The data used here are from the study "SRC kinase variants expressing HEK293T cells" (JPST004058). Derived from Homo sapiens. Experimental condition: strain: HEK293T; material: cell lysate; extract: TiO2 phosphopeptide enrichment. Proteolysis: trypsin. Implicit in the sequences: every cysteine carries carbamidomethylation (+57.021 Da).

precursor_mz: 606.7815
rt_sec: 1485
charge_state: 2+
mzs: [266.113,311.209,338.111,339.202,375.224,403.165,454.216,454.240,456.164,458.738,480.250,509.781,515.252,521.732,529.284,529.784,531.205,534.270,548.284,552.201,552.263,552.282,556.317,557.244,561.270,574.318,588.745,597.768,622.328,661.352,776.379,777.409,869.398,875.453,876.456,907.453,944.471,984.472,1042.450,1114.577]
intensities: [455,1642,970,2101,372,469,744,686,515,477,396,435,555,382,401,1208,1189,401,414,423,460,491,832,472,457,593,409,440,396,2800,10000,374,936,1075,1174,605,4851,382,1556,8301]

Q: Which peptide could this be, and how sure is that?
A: GLS[Phospho]VDSAQEVK
Reliability: secure
Alternative assignments: n/a

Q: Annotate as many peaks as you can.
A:
ion	m/z
y7	776.379
y9-H3PO4	944.471
y6	661.352
b4-H3PO4	339.202
y9	1042.450
y8 isotope	876.456
y8	875.453
b3	338.111
b9-H3PO4	869.398
y5-H2O	556.317
y5	574.318
precursor-H2O++	597.768
b5	552.201
y10-H3PO4++	529.284
y9++	521.732
y3	375.224

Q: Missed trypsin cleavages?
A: Count: 0.

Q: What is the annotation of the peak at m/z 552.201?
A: What appears at m/z 552.201 is b5, namely the first 5 residues (GLSVD), charge 1+.

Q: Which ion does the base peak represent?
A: m/z 776.379 = y7; the last 7 residues (DSAQEVK), charge 1+.

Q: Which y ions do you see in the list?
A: y3, y5, y6, y7, y8 and y9.